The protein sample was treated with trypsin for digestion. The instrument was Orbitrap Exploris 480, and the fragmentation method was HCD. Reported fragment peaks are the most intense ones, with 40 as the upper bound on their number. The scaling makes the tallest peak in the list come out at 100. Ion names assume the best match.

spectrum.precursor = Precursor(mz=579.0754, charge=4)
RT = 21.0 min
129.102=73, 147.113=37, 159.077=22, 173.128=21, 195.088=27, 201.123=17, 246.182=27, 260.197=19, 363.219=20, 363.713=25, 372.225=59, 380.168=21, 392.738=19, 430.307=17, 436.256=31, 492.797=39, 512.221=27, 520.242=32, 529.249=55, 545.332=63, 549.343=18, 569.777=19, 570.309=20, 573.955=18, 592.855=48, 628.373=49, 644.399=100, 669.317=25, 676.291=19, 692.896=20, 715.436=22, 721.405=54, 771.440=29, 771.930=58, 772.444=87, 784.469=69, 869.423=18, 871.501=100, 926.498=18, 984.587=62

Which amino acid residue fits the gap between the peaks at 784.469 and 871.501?
Subtraction gives 87.032, which matches the residue mass of serine (S) (87.032).

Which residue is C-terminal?
That is lysine (K).

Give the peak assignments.
y1 (147.11), y2 (246.18), y7 (784.47), y7++ (392.74), y8 (871.50), y8++ (436.26), y9 (984.59), y9++ (492.80), y10++ (549.34), y11++ (592.86), y12++ (628.37), y13++ (692.90), y14++ (721.41), y15++ (771.93), b7 (771.44), y1-H2O (129.10), internal-TG (159.08), internal-VT-CO (173.13), internal-VT (201.12)

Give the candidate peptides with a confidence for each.
KNKVDSVTGEASIISPGRVEVK 99%
Probable second peptide in the scan: KFEDSSTGNGAVDAVIK, charge 3, m/z 579.96; its peaks: y2 (260.20), b4 (520.24), y5 (545.33), y6 (644.40), y7 (715.44)